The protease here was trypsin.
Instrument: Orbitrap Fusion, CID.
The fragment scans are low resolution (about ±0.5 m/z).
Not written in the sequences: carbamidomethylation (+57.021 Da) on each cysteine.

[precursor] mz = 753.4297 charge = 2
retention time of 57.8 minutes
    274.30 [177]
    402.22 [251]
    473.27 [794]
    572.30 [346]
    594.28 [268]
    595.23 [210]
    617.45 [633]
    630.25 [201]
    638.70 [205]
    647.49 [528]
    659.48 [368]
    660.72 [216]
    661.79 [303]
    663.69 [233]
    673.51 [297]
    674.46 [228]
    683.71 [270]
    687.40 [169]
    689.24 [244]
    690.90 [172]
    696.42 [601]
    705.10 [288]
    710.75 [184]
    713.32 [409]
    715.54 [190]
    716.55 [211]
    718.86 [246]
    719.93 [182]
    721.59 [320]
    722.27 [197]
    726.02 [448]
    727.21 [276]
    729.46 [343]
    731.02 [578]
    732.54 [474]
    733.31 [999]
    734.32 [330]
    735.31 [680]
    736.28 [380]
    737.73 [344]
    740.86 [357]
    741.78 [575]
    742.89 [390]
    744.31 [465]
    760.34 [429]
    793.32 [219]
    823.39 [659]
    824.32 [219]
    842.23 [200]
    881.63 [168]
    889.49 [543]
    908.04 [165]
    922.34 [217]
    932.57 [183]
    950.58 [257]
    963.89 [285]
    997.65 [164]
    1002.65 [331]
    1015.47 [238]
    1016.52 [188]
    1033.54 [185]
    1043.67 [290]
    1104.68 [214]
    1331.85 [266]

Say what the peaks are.
274.30 → y2
402.22 → y3
473.27 → y4
572.30 → y5
617.45 → b5
647.49 → y11^2+
673.51 → y6
744.31 → prec-H2O^2+
760.34 → y7
889.49 → y8
1002.65 → y9
1015.47 → b9-H2O
1033.54 → b9
1104.68 → b10
1331.85 → b12

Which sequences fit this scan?
LVYQLESTVAQVR
Assignment confidence: confident, 99%
Alternative assignments: none

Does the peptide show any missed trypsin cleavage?
Missed cleavages: none.

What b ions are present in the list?
b5, b9, b10 and b12.